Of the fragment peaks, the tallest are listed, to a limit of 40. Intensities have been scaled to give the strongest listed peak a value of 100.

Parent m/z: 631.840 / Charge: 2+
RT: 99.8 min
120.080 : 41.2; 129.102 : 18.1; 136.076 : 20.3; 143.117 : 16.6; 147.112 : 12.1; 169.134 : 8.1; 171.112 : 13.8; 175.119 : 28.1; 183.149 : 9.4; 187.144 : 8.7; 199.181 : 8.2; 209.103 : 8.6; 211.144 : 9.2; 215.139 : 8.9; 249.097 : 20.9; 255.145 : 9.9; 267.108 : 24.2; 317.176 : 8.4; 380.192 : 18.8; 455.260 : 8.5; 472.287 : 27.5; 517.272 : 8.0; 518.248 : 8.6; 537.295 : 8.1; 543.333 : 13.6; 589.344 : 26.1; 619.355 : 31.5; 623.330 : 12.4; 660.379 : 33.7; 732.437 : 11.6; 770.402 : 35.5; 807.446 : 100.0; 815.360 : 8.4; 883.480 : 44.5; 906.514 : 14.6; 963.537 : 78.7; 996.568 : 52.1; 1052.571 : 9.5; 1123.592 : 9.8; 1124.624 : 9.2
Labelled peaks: 175.119 -> y1; 623.330 -> y5; 770.402 -> y6; 883.480 -> y7; 996.568 -> y8; 267.108 -> b2; 380.192 -> b3; 249.097 -> b2-H2O; 120.080 -> imm F
Peptide call: EHLIFFGMLR [very strong]
Elemental formula: C60H91N15O13S | Calculated mass: 1261.6641 Da | Share of listed intensity explained: 33% | Cleavages seen: 5 of 9 | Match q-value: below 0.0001 | Source protein: ABC transporter domain-containing protein (g.37359, A0A1B6GZC0) | Residues the ladder does not order: E1-H2, F6-L9
Further peaks fit a co-eluting peptide: GLQGVFAGFIPR, 2+, precursor 631.36. Ions: 171.112 -> b2; 455.260 -> b5; 589.344 -> y5; 660.379 -> y6; 807.446 -> y7; 906.514 -> y8; 963.537 -> y9

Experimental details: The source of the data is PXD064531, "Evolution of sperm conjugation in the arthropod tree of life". Sample conditions: organism: Cuerna striata; material: spermatostyles (pooled from several males); extract: SDS-PAGE gel slice, in-gel tryptic digest; fraction: gel slice 2. The peptides result from digestion with trypsin. The data come from Orbitrap Fusion Lumos.